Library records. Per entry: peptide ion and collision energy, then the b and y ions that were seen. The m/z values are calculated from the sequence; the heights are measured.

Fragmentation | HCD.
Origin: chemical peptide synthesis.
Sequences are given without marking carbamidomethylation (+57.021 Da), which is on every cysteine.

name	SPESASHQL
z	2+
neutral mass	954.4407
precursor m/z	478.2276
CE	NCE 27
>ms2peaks
132.102,1.8 [y1+]
185.092,38.2 [b2+]
260.160,9.0 [y2+]
278.148,0.8 [y5++]
314.135,20.6 [b3+]
348.651,2.4 [b7++]
386.185,1.2 [y7++]
397.219,9.9 [y3+]
401.167,5.9 [b4+]
412.680,18.7 [b8++]
434.712,100.0 [y8++]
472.204,2.8 [b5+]
484.251,14.2 [y4+]
555.289,16.6 [y5+]
559.236,1.7 [b6+]
642.321,54.6 [y6+]
696.295,6.9 [b7+]
771.363,45.9 [y7+]
824.353,1.6 [b8+]
868.416,4.2 [y8+]

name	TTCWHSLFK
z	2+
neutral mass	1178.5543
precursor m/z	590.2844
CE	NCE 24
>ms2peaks
147.113,27.9 [y1+]
203.103,37.1 [b2+]
294.181,24.3 [y2+]
363.133,14.6 [b3+]
407.265,7.8 [y3+]
489.237,100.0 [y7++]
494.297,33.2 [y4+]
539.761,51.5 [y8++]
549.213,2.9 [b4+]
631.356,39.8 [y5+]
686.271,14.4 [b5+]
773.304,6.5 [b6+]
817.436,51.5 [y6+]
886.388,14.4 [b7+]
977.466,87.2 [y7+]
1033.456,27.0 [b8+]
1078.514,3.7 [y8+]

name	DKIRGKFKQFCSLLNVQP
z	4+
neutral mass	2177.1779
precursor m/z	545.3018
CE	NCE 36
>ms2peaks
116.071,100.0 [y1+]
244.129,3.5 [y2+]
499.266,11.8 [b12+++]
536.957,13.0 [y13+++]
536.961,13.0 [b13+++]
612.670,5.8 [b15+++]
624.864,3.4 [b10++]
704.880,6.3 [b11++]
748.396,15.4 [b12++]
804.932,53.7 [y13++]
804.938,53.7 [b13++]
861.480,30.9 [b14++]
918.501,26.9 [b15++]
968.035,4.2 [y16++]

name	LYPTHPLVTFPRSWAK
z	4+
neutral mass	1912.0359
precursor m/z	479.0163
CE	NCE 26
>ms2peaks
147.113,4.3 [y1+]
218.150,0.4 [y2+]
277.155,11.1 [b2+]
434.584,3.0 [y11+++]
474.935,0.5 [b12+++]
480.270,17.0 [y12+++]
496.769,1.5 [y8++]
513.953,4.6 [y13+++]
546.303,100.0 [y9++]
600.658,8.4 [y15+++]
602.846,2.5 [y10++]
647.362,0.9 [y5+]
651.372,52.3 [y11++]
711.898,0.6 [b12++]
719.901,9.4 [y12++]
744.415,4.8 [y6+]
770.425,4.2 [y13++]
818.952,0.7 [y14++]
891.484,1.6 [y7+]
992.531,4.2 [y8+]
1091.600,2.6 [y9+]
1301.736,1.5 [y11+]

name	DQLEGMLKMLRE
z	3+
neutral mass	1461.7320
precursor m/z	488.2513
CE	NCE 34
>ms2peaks
148.060,9.8 [y1+]
244.093,52.7 [b2+]
274.647,0.8 [y4++]
304.162,12.1 [y2+]
338.694,10.3 [y5++]
357.177,3.0 [b3+]
395.236,14.0 [y6++]
417.246,16.3 [y3+]
460.756,9.6 [y7++]
489.267,79.6 [y8++]
548.286,47.7 [y4+]
553.788,83.4 [y9++]
610.331,100.0 [y10++]
674.281,2.1 [b6+]
676.381,34.5 [y5+]
789.465,20.1 [y6+]
920.506,2.8 [y7+]
977.527,15.2 [y8+]
1106.570,2.5 [y9+]

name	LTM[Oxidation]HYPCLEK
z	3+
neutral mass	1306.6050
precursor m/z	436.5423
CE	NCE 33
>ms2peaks
147.113,32.4 [y1+]
215.139,11.3 [b2+]
250.120,2.3 [b4++]
276.155,13.1 [y2+]
323.665,8.7 [y5++]
362.174,1.6 [b3+]
389.239,13.7 [y3+]
405.197,1.3 [y6++]
460.194,1.3 [b7++]
473.726,40.6 [y7++]
499.233,6.8 [b4+]
547.244,6.2 [y8++]
549.270,11.6 [y4+]
597.768,18.7 [y9++]
646.323,100.0 [y5+]
662.297,3.8 [b5+]
809.386,38.4 [y6+]
919.380,3.3 [b7+]
946.445,21.4 [y7+]

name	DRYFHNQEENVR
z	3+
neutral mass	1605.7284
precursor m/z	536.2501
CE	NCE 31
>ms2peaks
175.119,26.0 [y1+]
259.140,0.7 [y4++]
272.135,6.5 [b2+]
274.187,8.6 [y2+]
323.661,1.8 [y5++]
360.167,78.5 [b5++]
387.691,3.1 [y6++]
388.230,21.7 [y3+]
417.188,100.0 [b6++]
435.199,8.5 [b3+]
444.712,11.8 [y7++]
481.217,51.1 [b7++]
513.242,21.6 [y8++]
517.273,57.3 [y4+]
545.739,26.0 [b8++]
582.267,62.8 [b4+]
586.776,3.5 [y9++]
610.260,9.9 [b9++]
646.315,73.8 [y5+]
667.281,11.7 [b10++]
668.307,9.2 [y10++]
716.816,3.7 [b11++]
719.326,49.2 [b5+]
774.374,41.3 [y6+]
833.369,8.4 [b6+]
888.417,35.1 [y7+]

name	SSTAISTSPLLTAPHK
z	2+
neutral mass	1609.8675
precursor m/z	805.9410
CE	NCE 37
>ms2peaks
147.113,11.5 [y1+]
175.071,9.6 [b2+]
276.119,17.5 [b3+]
284.172,24.7 [y2+]
347.156,29.1 [b4+]
381.224,100.0 [y3+]
438.769,2.8 [y8++]
452.262,23.7 [y4+]
460.240,4.0 [b5+]
553.309,21.4 [y5+]
666.393,16.2 [y6+]
779.477,2.3 [y7+]
876.530,28.8 [y8+]
963.562,12.2 [y9+]
1064.610,10.6 [y10+]
1151.642,32.3 [y11+]
1264.726,10.2 [y12+]

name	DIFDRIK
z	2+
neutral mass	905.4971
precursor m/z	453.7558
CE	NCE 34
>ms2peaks
147.113,11.0 [y1+]
229.118,15.1 [b2+]
260.197,3.1 [y2+]
339.700,21.2 [y5++]
396.242,8.1 [y6++]
416.298,15.8 [y3+]
531.325,22.5 [y4+]
647.315,5.6 [b5+]
678.393,100.0 [y5+]
760.399,1.9 [b6+]

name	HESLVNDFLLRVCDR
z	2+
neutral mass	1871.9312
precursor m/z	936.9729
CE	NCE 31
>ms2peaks
175.119,100.0 [y1+]
267.109,37.5 [b2+]
290.146,5.7 [y2+]
354.141,6.9 [b3+]
450.177,5.4 [y3+]
467.225,12.8 [b4+]
539.795,22.0 [y8++]
549.245,7.9 [y4+]
566.293,17.5 [b5+]
662.854,3.1 [b11++]
680.336,7.7 [b6+]
703.864,5.6 [y11++]
760.406,5.1 [y12++]
795.363,65.2 [b7+]
803.922,73.4 [y13++]
818.430,2.8 [y6+]
849.917,14.1 [b14++]
868.443,10.1 [y14++]
942.432,3.0 [b8+]
1055.516,4.3 [b9+]
1078.583,33.8 [y8+]
1168.600,3.3 [b10+]
1193.609,3.4 [y9+]
1307.652,3.6 [y10+]
1324.701,4.1 [b11+]
1698.827,55.4 [b14+]